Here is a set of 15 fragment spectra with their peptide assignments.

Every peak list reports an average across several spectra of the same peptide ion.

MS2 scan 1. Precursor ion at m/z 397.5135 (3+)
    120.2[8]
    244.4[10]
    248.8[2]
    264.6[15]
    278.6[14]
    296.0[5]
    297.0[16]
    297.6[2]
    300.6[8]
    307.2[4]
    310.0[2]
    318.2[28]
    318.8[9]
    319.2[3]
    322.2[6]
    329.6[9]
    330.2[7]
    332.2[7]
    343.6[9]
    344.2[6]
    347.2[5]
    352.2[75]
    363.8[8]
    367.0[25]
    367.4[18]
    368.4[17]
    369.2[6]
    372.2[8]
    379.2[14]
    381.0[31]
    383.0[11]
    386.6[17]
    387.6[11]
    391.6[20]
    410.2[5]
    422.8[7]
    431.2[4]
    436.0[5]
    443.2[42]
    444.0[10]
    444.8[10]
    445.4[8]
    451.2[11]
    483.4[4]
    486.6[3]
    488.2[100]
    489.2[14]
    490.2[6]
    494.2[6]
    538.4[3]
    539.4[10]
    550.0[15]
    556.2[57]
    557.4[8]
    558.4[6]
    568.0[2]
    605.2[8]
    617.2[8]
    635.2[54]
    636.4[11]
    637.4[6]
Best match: VSQQLFGC(cam)DH - very likely
Fragment assignments:
- 120.2: imm F
- 278.6: b5²⁺
- 318.2: y5²⁺
- 352.2: b6²⁺
- 381.0: b7²⁺
- 391.6: parent-H2O³⁺
- 431.2: y3
- 443.2: b4
- 488.2: y4
- 489.2: y4 M+1
- 556.2: b5
- 635.2: y5

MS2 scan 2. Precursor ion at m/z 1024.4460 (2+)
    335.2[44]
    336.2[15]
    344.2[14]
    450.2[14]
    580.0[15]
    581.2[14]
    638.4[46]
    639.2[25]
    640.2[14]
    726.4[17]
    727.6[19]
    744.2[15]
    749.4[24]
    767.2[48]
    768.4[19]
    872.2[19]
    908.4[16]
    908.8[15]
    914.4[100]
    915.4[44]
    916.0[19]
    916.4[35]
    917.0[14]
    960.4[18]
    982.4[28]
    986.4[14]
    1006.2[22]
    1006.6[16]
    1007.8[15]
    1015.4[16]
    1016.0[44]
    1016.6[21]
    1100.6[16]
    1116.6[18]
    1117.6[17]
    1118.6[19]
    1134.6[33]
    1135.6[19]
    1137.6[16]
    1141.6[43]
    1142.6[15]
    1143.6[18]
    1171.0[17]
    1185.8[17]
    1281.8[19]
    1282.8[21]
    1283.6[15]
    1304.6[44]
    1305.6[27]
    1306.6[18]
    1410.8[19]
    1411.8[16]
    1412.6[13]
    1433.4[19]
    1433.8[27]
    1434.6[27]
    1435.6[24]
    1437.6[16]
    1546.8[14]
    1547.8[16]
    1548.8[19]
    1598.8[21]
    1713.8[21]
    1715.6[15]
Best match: SQQSALEYNIFEGMDC(cam)R - near certain
Fragment assignments:
- 335.2: y2
- 344.2: b3
- 450.2: y3
- 638.4: y5
- 726.4: b7-H2O
- 749.4: y6-H2O
- 767.2: y6
- 914.4: y7
- 915.4: y7 M+1
- 1015.4: parent-H2O²⁺
- 1116.6: b10-H2O
- 1134.6: b10
- 1135.6: b10 M+1
- 1141.6: y9
- 1142.6: y9 M+1
- 1281.8: b11
- 1304.6: y10
- 1305.6: y10 M+1
- 1410.8: b12
- 1411.8: b12 M+1
- 1546.8: y12
- 1547.8: y12 M+1
- 1598.8: b14
- 1713.8: b15

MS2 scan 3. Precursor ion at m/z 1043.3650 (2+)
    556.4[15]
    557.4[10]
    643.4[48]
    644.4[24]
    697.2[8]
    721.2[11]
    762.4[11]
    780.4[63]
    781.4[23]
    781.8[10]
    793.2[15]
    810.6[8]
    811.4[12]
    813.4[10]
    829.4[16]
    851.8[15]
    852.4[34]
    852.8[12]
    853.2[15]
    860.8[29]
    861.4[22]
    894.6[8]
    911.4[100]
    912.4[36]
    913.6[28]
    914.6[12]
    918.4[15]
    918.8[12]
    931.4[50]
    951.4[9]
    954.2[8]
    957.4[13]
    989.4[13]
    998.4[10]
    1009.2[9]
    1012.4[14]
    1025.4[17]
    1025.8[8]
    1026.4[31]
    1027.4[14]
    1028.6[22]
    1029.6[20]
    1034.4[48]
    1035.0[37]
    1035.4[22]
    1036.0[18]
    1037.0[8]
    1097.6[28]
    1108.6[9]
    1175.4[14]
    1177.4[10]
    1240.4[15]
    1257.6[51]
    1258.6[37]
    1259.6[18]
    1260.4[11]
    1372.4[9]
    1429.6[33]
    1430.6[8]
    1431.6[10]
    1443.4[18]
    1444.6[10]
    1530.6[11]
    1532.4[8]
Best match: SYDC(cam)MGDC(cam)ADMHSYMSR - near certain
Fragment assignments:
- 556.4: y4
- 643.4: y5
- 644.4: y5 M+1
- 697.2: b6-NH3
- 762.4: y6-H2O
- 780.4: y6
- 781.4: y6 M+1
- 811.4: b7-H2O
- 829.4: b7
- 911.4: y7
- 912.4: y7 M+1
- 918.4: y15²⁺
- 989.4: b8
- 1026.4: y8
- 1027.4: y8 M+1
- 1034.4: parent-H2O²⁺
- 1097.6: y9
- 1175.4: b10
- 1257.6: y10
- 1258.6: y10 M+1
- 1372.4: y11
- 1429.6: y12
- 1430.6: y12 M+1
- 1443.4: b12
- 1444.6: b12 M+1
- 1530.6: b13

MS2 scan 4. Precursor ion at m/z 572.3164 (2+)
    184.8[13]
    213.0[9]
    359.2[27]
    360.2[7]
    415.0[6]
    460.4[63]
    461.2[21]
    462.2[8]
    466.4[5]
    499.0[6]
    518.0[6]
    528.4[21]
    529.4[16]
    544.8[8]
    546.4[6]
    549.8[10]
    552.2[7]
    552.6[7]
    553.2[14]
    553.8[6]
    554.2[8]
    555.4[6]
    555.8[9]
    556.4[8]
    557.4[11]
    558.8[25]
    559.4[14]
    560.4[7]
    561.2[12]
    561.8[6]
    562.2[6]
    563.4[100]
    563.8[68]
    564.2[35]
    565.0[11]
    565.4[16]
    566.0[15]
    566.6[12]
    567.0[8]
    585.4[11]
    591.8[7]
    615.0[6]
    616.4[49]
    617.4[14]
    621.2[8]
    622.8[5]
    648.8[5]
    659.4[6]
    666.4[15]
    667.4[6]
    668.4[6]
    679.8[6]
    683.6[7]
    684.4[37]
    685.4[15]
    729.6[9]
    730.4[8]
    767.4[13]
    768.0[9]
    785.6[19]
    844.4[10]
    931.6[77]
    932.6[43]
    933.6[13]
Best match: VLSDLGVTPDK - near certain
Fragment assignments:
- 213.0: b2
- 359.2: y3
- 360.2: y3 M+1
- 460.4: y4
- 461.2: y4 M+1
- 466.4: y9²⁺
- 528.4: b5
- 559.4: y5
- 563.4: parent-H2O²⁺
- 585.4: b6
- 616.4: y6
- 617.4: y6 M+1
- 666.4: b7-H2O
- 667.4: b7-H2O M+1
- 684.4: b7
- 685.4: b7 M+1
- 729.6: y7
- 767.4: b8-H2O
- 785.6: b8
- 844.4: y8
- 931.6: y9
- 932.6: y9 M+1

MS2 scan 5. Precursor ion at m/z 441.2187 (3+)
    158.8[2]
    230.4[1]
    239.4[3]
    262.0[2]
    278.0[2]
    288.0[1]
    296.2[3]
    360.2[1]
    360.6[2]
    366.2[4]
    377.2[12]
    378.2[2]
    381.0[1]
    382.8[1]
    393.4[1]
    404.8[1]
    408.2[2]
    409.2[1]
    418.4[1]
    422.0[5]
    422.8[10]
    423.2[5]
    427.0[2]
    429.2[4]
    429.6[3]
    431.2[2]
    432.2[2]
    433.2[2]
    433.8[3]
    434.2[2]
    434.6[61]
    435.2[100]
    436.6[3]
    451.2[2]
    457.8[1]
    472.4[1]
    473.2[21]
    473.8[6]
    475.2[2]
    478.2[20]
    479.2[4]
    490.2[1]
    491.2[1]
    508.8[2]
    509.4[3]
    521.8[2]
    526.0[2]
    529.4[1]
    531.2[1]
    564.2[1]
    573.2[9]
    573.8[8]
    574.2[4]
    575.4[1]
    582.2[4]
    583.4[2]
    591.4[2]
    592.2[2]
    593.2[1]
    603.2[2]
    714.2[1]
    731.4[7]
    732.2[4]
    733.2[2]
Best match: SAEAMLGALTDSR - near certain
Fragment assignments:
- 296.2: y5²⁺
- 366.2: b8²⁺
- 377.2: y3
- 378.2: y3 M+1
- 422.8: b9²⁺
- 435.2: parent-H2O³⁺
- 473.2: b10²⁺ or y9-H2O²⁺
- 478.2: y4
- 479.2: y4 M+1
- 573.2: y5-H2O or y11-H2O²⁺
- 591.4: y5
- 731.4: b8

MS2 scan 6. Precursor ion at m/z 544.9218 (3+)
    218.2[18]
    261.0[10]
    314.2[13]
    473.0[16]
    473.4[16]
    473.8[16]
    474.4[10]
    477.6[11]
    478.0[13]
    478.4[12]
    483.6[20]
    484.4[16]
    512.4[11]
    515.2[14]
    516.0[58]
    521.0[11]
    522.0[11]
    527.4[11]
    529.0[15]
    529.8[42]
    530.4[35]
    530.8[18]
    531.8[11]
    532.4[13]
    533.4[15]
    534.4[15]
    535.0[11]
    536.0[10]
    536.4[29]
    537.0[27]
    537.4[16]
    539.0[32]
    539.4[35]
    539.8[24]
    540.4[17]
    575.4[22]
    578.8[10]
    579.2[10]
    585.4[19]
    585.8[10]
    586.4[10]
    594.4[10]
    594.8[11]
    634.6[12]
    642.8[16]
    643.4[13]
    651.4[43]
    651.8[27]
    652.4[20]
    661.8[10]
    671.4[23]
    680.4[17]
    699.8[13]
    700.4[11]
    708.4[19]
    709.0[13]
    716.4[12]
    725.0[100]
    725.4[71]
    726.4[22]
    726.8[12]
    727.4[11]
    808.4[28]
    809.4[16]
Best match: SPFNEIHGAAMMEAK - near certain
Fragment assignments:
- 218.2: y2
- 314.2: b3-H2O
- 473.4: y9²⁺
- 478.4: y4
- 516.0: y14³⁺
- 529.8: y10²⁺
- 539.4: parent-H2O³⁺
- 575.4: b5
- 594.4: y11²⁺
- 651.4: y12²⁺
- 680.4: y6
- 708.4: b13²⁺
- 725.0: y13²⁺
- 808.4: y8
- 809.4: y8 M+1

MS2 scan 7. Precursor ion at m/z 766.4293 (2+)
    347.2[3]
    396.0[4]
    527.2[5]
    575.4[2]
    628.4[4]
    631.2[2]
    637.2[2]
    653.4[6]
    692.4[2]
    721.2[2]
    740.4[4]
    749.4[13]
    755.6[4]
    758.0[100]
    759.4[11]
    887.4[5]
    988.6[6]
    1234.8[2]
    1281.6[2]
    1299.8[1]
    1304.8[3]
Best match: QVANMTKPTTIISK - very likely
Fragment assignments:
- 347.2: y3
- 527.2: b5-NH3
- 628.4: b6-NH3
- 759.4: y7
- 887.4: y8
- 988.6: y9
- 1304.8: y12

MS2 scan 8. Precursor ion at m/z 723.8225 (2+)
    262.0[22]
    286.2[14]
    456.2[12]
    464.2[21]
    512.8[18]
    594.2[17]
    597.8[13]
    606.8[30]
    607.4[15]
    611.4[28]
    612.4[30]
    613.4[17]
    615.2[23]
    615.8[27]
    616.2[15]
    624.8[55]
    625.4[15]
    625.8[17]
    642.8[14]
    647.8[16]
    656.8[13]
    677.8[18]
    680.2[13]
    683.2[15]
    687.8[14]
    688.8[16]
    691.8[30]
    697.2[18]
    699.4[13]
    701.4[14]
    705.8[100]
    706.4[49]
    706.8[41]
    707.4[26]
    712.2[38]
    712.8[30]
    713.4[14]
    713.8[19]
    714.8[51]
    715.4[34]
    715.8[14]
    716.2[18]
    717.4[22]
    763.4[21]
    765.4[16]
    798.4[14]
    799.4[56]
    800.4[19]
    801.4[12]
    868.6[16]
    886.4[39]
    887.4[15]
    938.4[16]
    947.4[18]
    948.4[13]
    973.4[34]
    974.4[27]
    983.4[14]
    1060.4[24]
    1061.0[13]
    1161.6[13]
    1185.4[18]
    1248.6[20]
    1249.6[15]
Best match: VVSTSSSSTM(ox)SDSR - near certain
Fragment assignments:
- 262.0: y2
- 286.2: b3
- 456.2: b5-H2O
- 464.2: y4
- 594.2: y5-NH3
- 611.4: y5
- 624.8: y12²⁺
- 712.2: y6
- 714.8: parent-H2O²⁺
- 717.4: b8-H2O
- 799.4: y7
- 800.4: y7 M+1
- 886.4: y8
- 887.4: y8 M+1
- 973.4: y9
- 974.4: y9 M+1
- 983.4: b10
- 1060.4: y10
- 1161.6: y11
- 1185.4: b12
- 1248.6: y12
- 1249.6: y12 M+1

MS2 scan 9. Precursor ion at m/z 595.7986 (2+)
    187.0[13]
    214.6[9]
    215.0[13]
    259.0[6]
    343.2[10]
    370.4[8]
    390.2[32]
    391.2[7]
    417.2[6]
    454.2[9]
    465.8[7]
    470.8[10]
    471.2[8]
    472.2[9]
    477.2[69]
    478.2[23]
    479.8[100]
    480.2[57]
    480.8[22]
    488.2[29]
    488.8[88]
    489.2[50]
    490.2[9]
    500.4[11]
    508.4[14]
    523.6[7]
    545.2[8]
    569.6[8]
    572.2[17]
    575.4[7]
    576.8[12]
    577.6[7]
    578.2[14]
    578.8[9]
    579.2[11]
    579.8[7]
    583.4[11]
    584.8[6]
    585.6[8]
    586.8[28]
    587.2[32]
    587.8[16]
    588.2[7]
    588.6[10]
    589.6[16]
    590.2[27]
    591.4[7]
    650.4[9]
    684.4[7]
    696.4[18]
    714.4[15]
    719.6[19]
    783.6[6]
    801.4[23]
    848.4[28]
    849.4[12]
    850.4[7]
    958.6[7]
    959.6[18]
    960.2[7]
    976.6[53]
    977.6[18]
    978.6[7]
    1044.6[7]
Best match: TIQEELSNEK - near certain
Fragment assignments:
- 215.0: b2
- 343.2: b3
- 390.2: y3
- 391.2: y3 M+1
- 454.2: b4-H2O
- 472.2: b4
- 477.2: y4
- 478.2: y4 M+1
- 479.8: y8-H2O²⁺
- 488.8: y8²⁺
- 545.2: y9²⁺
- 587.2: parent-H2O²⁺
- 590.2: y5
- 696.4: b6-H2O
- 714.4: b6
- 801.4: b7
- 848.4: y7
- 849.4: y7 M+1
- 976.6: y8
- 977.6: y8 M+1
- 1044.6: b9

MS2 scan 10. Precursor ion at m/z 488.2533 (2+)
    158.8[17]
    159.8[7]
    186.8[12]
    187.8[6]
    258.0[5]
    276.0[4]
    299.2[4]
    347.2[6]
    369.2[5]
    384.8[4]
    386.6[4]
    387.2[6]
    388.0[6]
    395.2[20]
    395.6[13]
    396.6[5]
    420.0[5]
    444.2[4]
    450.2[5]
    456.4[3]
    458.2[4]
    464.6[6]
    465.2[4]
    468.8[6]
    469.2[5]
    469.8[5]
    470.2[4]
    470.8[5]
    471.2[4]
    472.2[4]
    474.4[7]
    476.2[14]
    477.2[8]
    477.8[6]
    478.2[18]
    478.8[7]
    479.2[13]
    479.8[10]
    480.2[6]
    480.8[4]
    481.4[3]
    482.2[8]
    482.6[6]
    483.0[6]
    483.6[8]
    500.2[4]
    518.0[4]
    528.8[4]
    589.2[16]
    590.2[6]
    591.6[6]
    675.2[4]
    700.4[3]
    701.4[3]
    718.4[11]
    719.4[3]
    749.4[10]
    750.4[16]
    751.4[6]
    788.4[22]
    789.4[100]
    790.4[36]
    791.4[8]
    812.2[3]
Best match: SVAELEAEK - near certain
Fragment assignments:
- 186.8: b2
- 276.0: y2
- 347.2: y3
- 369.2: b4-H2O
- 387.2: b4
- 395.2: y7²⁺
- 458.2: y4-H2O
- 476.2: y4
- 482.2: b5-H2O
- 500.2: b5
- 589.2: y5
- 590.2: y5 M+1
- 718.4: y6
- 719.4: y6 M+1
- 789.4: y7
- 790.4: y7 M+1

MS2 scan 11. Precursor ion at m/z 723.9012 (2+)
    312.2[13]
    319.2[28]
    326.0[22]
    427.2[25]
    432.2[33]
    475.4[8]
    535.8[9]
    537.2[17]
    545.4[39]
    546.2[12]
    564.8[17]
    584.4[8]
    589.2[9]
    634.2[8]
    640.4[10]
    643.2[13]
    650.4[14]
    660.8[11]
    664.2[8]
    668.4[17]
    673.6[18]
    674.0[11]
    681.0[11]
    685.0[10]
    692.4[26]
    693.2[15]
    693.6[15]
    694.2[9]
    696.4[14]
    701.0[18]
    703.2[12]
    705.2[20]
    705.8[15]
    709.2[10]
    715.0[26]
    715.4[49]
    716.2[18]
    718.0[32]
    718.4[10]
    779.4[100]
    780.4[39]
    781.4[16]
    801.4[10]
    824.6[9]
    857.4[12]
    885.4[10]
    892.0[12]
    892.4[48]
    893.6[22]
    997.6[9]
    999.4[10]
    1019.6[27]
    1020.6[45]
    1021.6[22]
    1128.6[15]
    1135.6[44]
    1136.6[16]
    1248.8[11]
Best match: TPIDQLSFLLSGR - near certain
Fragment assignments:
- 312.2: b3
- 319.2: y3
- 427.2: b4
- 432.2: y4
- 537.2: b5-H2O
- 545.4: y5
- 640.4: a6
- 650.4: b6-H2O
- 664.2: y12-H2O²⁺
- 668.4: b6
- 673.6: y12²⁺
- 692.4: y6
- 715.0: parent-H2O²⁺
- 779.4: y7
- 780.4: y7 M+1
- 885.4: b8-NH3
- 892.4: y8
- 893.6: y8 M+1
- 997.6: b9-H2O
- 1020.6: y9
- 1021.6: y9 M+1
- 1128.6: b10
- 1135.6: y10
- 1136.6: y10 M+1
- 1248.8: y11

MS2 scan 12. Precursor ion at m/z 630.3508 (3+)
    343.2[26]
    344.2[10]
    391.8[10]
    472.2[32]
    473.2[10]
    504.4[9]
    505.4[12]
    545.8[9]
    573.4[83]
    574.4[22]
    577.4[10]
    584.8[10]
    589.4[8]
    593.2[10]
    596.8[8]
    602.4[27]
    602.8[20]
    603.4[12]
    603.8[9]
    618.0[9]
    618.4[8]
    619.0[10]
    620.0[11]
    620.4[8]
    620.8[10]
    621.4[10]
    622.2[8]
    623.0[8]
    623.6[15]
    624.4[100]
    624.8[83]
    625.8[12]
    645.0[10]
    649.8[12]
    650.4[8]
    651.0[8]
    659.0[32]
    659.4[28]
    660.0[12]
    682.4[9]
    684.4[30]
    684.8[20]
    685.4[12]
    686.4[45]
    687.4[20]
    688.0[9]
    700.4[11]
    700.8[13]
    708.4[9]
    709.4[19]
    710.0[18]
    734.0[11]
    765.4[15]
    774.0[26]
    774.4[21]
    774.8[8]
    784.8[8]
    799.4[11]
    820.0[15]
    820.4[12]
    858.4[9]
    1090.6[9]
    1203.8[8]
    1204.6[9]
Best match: YSATVTKEPLILTEPAR - near certain
Fragment assignments:
- 343.2: y3
- 472.2: y4
- 473.2: y4 M+1
- 505.4: y9²⁺
- 545.8: b10²⁺
- 573.4: y5
- 574.4: y5 M+1
- 602.4: b11²⁺
- 624.4: parent-H2O³⁺
- 659.0: b12²⁺
- 684.4: y12²⁺
- 686.4: y6
- 687.4: y6 M+1
- 709.4: b13²⁺
- 734.0: y13²⁺
- 774.0: b14²⁺
- 784.8: y14²⁺
- 799.4: y7
- 820.0: y15²⁺
- 1090.6: b10
- 1203.8: b11

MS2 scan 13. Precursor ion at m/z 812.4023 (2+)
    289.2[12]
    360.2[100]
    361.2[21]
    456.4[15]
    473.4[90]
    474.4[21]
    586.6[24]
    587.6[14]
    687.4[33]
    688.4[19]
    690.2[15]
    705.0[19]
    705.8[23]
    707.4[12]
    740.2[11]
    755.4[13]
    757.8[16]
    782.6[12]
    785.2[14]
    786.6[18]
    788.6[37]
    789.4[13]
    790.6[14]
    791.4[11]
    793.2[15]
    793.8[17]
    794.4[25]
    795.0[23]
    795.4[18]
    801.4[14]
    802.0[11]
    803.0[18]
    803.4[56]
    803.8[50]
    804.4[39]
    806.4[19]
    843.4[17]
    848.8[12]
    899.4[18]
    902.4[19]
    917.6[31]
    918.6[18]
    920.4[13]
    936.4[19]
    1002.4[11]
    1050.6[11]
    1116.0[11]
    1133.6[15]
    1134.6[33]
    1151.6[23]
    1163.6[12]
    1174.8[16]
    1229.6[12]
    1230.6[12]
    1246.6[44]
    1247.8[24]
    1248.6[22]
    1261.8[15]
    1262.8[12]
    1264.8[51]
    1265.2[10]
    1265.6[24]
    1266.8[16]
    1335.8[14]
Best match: TNFSQEETTLIANR - near certain
Fragment assignments:
- 289.2: y2
- 360.2: y3
- 361.2: y3 M+1
- 456.4: y4-NH3
- 473.4: y4
- 474.4: y4 M+1
- 586.6: y5
- 687.4: y6
- 688.4: y6 M+1
- 705.0: y12²⁺
- 707.4: b6
- 788.6: y7
- 789.4: y7 M+1
- 803.4: parent-H2O²⁺
- 917.6: y8
- 918.6: y8 M+1
- 920.4: b8-NH3
- 1133.6: b10-H2O
- 1134.6: b10-NH3
- 1151.6: b10
- 1174.8: y10
- 1246.6: b11-H2O
- 1261.8: y11
- 1262.8: y11 M+1
- 1264.8: b11
- 1335.8: b12

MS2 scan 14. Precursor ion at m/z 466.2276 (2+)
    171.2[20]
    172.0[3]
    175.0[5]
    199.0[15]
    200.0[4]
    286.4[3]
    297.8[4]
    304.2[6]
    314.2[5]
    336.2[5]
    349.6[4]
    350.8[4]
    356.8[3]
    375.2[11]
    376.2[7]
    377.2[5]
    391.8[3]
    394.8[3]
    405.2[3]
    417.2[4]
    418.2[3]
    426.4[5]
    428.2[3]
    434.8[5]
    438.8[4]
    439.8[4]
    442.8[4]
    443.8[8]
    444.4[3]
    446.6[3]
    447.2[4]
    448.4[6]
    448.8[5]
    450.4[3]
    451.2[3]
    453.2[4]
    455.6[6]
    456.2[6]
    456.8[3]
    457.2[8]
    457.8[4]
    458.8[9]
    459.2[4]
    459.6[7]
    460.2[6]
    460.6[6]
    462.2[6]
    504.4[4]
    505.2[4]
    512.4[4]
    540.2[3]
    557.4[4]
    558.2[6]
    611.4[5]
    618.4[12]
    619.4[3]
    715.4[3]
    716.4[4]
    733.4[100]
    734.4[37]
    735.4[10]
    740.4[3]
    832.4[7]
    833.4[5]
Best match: VVDNEAER - near certain
Fragment assignments:
- 171.2: a2
- 199.0: b2
- 304.2: y2
- 314.2: b3
- 375.2: y3
- 428.2: b4
- 618.4: y5
- 619.4: y5 M+1
- 715.4: y6-H2O
- 733.4: y6
- 734.4: y6 M+1
- 740.4: b7-NH3
- 832.4: y7

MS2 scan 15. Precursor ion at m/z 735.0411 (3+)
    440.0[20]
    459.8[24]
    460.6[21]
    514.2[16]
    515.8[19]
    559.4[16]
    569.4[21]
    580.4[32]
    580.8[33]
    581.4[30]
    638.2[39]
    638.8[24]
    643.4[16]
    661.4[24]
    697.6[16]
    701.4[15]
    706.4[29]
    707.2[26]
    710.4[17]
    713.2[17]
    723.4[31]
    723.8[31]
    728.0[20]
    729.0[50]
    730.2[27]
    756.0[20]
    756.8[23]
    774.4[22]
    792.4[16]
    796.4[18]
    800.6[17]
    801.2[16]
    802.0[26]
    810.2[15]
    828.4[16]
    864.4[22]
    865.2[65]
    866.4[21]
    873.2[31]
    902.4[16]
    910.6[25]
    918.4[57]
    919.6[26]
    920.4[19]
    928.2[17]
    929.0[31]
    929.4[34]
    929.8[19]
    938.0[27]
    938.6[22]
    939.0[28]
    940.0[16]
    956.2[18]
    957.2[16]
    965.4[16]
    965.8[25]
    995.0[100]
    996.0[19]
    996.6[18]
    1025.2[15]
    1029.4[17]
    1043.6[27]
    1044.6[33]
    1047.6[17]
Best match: SKLEQQVDDLEGSLEQEKK - near certain
Fragment assignments:
- 580.8: y10²⁺
- 638.2: y11²⁺
- 643.4: b11²⁺ or y5-H2O
- 661.4: y5
- 729.0: parent-H2O³⁺
- 774.4: y6
- 796.4: b7-NH3
- 873.2: y15²⁺
- 918.4: y8
- 919.6: y8 M+1
- 938.0: y16²⁺
- 1043.6: b9
- 1047.6: y9

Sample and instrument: In terms of species, the sample is from Danio rerio. Peptide fragmentation: CID. The fragment scans are low resolution (about ±0.5 m/z).